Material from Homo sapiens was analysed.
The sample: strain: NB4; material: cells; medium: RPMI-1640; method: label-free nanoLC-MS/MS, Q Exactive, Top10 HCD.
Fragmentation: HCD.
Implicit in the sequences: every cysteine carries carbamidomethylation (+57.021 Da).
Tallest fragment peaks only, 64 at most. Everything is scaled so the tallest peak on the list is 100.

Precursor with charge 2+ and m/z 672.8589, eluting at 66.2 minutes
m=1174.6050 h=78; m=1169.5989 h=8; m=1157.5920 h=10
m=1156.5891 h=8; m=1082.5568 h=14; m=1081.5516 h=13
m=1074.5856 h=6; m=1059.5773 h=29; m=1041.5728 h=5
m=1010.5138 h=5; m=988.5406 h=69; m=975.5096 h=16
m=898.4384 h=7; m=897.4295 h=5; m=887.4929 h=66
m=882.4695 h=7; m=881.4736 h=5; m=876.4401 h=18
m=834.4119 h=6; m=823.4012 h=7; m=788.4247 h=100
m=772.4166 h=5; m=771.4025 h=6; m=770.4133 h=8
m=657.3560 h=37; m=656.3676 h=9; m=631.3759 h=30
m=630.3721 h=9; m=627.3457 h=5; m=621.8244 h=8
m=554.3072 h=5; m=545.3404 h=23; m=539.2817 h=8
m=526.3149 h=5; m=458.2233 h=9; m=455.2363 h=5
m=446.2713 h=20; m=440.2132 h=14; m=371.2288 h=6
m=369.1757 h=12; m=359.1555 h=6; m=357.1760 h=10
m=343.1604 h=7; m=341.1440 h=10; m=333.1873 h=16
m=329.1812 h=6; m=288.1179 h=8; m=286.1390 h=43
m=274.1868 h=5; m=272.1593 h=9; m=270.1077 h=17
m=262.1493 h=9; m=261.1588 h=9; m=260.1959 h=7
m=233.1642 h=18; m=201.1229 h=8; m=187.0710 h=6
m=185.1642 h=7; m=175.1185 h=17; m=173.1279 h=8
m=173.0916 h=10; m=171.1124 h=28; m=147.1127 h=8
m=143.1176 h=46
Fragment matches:
ion	m/z
y1+ +R	175.1185
y2+ +S	262.1493
y3+ +A	333.1873
y4+ +L	446.2713
y5+ +V	545.3404
y7+ +N[Deamidated]Q	788.4247
y8+ +V	887.4929
y9+ +T	988.5406
y10+ +A	1059.5773
y11+ +D	1174.6050
b2+ +AV	171.1124
b3+ +D	286.1390
b4+ +A	357.1760
b5+ +T	458.2233
y6-NH3+	656.3676
y7-H2O+	770.4133
y7-NH3+	771.4025
y10-H2O+	1041.5728
y11-H2O+	1156.5891
b5-H2O+	440.2132
b6-H2O+	539.2817
a2+	143.1176
a4+	329.1812
AT internal	173.0916
TV-CO internal	173.1279
DA internal	187.0710
TV internal	201.1229
DAT-H2O internal	270.1077
ATV internal	272.1593
DAT internal	288.1179
VN[Deamidated]Q internal	343.1604
VLAS internal	371.2288
y11-H2O+ M+1	1157.5920
Match: AVDATVN[Deamidated]QVLASR [50%] or AVDATVNQ[Deamidated]VLASR [45%]
Protein: Protein disulfide-isomerase A6 (PDIA6, Q15084)
Neutral mass: 1343.703 Da